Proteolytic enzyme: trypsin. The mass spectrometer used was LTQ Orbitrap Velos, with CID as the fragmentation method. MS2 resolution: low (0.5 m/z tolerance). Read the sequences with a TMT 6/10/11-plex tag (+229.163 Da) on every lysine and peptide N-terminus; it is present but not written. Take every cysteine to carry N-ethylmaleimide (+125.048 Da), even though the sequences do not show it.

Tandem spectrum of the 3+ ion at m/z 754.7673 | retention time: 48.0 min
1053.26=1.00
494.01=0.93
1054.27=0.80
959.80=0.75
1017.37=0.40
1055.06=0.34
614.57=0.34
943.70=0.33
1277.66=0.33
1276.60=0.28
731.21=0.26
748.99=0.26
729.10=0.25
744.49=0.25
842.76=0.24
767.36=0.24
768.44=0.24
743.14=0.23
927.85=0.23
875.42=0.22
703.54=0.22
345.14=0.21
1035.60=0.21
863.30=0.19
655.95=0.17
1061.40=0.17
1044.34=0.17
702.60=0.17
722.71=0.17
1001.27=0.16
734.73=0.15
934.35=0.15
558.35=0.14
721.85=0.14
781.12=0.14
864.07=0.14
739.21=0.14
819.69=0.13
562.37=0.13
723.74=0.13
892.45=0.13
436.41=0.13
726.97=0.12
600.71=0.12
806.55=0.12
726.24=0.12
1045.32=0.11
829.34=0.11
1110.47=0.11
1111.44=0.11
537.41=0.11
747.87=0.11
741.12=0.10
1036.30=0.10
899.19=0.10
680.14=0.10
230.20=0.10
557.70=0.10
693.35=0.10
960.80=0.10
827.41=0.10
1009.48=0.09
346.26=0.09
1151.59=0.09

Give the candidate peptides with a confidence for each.
1. FHKDGALTQLNVAFSR: 0.99

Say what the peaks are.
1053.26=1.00 [unknown]
494.01=0.93 [b4^2]
1054.27=0.80 [unknown]
959.80=0.75 [unknown]
1017.37=0.40 [unknown]
1055.06=0.34 [unknown]
614.57=0.34 [b7^2]
943.70=0.33 [y15^2]
1277.66=0.33 [unknown]
1276.60=0.28 [y12]
731.21=0.26 [unknown]
748.99=0.26 [p-18^3]
729.10=0.25 [b9^2]
744.49=0.25 [unknown]
842.76=0.24 [b11^2]
767.36=0.24 [unknown]
768.44=0.24 [unknown]
743.14=0.23 [unknown]
927.85=0.23 [b13^2]
875.42=0.22 [y14^2]
703.54=0.22 [unknown]
345.14=0.21 [unknown]
1035.60=0.21 [y9]
863.30=0.19 [unknown]
655.95=0.17 [b8-18^2]
1061.40=0.17 [unknown]
1044.34=0.17 [unknown]
702.60=0.17 [unknown]
722.71=0.17 [unknown]
1001.27=0.16 [b14^2]
734.73=0.15 [unknown]
934.35=0.15 [unknown]
558.35=0.14 [unknown]
721.85=0.14 [unknown]
781.12=0.14 [unknown]
864.07=0.14 [unknown]
739.21=0.14 [unknown]
819.69=0.13 [unknown]
562.37=0.13 [y5-17 or b11^3]
723.74=0.13 [unknown]
892.45=0.13 [b12^2]
436.41=0.13 [b3^2]
726.97=0.12 [unknown]
600.71=0.12 [unknown]
806.55=0.12 [y7]
726.24=0.12 [unknown]
1045.32=0.11 [unknown]
829.34=0.11 [unknown]
1110.47=0.11 [unknown]
1111.44=0.11 [unknown]
537.41=0.11 [unknown]
747.87=0.11 [unknown]
741.12=0.10 [unknown]
1036.30=0.10 [unknown]
899.19=0.10 [unknown]
680.14=0.10 [unknown]
230.20=0.10 [unknown]
557.70=0.10 [unknown]
693.35=0.10 [y6]
960.80=0.10 [unknown]
827.41=0.10 [unknown]
1009.48=0.09 [unknown]
346.26=0.09 [unknown]
1151.59=0.09 [unknown]

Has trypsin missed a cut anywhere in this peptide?
1 (after K3).

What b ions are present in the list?
b3, b4, b7, b9, b11, b12, b13 and b14.

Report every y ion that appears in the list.
y6, y7, y9, y12, y14 and y15.